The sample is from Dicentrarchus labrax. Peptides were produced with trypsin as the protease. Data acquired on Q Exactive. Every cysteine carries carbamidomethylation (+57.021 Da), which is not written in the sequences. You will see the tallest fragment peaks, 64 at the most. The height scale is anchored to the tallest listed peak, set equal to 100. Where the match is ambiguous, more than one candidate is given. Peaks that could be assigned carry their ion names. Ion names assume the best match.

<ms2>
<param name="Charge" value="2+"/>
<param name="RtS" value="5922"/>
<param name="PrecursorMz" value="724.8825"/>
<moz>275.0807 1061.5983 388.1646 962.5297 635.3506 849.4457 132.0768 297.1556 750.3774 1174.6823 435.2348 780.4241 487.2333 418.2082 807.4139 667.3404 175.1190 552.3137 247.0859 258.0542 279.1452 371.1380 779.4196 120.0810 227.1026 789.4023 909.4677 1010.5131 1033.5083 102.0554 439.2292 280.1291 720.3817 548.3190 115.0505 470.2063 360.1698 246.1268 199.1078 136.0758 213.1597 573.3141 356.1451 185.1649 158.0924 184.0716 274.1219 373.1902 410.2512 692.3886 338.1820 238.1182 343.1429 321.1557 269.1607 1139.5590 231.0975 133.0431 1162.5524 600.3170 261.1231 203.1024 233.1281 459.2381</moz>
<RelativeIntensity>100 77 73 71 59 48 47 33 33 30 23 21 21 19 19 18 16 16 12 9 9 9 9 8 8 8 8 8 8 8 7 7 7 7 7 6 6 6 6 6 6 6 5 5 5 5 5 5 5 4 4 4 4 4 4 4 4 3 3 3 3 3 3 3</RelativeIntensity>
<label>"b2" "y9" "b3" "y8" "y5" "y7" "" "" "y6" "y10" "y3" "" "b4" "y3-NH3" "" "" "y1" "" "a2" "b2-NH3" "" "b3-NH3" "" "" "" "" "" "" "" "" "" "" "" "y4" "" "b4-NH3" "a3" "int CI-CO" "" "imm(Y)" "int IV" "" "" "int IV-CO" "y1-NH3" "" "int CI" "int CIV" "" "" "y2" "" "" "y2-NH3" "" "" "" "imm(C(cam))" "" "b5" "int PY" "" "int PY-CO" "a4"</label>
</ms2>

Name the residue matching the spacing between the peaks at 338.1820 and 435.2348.
The spacing of 97.0528 matches proline (P), whose residue mass is 97.0528.

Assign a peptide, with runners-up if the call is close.
  NCIVIVDSLPYR | 99%
Probable co-eluting peptide: RPGVYFSPEETELDLTYR, 3+, precursor 724.69. Ions: b4 410.2512, y3 439.2292, y4 552.3137, b5 573.3141, y5 667.3404, b6 720.3817, y6 780.4241, b7 807.4139, y7 909.4677, y8 1010.5131, b9 1033.5083, y9 1139.5590, b10 1162.5524